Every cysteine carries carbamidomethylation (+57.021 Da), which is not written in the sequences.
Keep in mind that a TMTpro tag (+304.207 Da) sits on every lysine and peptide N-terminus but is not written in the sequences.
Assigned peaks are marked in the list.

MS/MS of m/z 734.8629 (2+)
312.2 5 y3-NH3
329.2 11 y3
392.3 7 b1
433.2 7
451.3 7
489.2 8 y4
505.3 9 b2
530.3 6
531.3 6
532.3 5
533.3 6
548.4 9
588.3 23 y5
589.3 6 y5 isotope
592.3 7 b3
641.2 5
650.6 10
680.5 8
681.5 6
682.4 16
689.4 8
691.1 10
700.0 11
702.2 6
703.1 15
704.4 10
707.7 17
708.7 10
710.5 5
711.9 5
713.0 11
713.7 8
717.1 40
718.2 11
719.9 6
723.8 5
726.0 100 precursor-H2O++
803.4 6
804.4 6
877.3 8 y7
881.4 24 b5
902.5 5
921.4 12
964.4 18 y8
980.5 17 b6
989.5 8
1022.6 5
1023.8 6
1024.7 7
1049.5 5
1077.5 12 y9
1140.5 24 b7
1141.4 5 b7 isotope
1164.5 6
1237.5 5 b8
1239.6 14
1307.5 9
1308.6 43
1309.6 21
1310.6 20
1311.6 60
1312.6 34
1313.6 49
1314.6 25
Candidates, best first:
* SLSCEVCPGR, 99%
Chemical formula: C53[13C]7H102N16[15N]2O20S2
Calculated monoisotopic mass: 1467.7135 Da
Mass error: -1.5 ppm
Bonds covered: 7 of 9
Protein match: Folliculin (FLCN, Q8NFG4)
Residues: 128-137
Species: Homo sapiens
Neutral mass: 1467.711 Da

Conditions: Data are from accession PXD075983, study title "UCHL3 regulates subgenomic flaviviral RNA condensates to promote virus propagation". The sample was obtained from Homo sapiens. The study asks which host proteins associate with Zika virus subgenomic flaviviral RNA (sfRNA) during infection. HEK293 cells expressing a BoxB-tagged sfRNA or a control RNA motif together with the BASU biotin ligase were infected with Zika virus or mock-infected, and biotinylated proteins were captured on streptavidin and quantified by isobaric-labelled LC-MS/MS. Sample details: strain: HEK293; material: streptavidin pulldown of cell lysate; extract: biotinylated proteins (BASU proximity labelling, streptavidin enrichment); mixed conditions: ZIKV sfRNA-BoxB or control RNA motif, Zika virus or mock infection. Peptides were produced with trypsin as the protease. For these measurements the instrument was Q Exactive HF and fragmentation was done by CID. The fragment scans are low resolution (about ±0.5 m/z).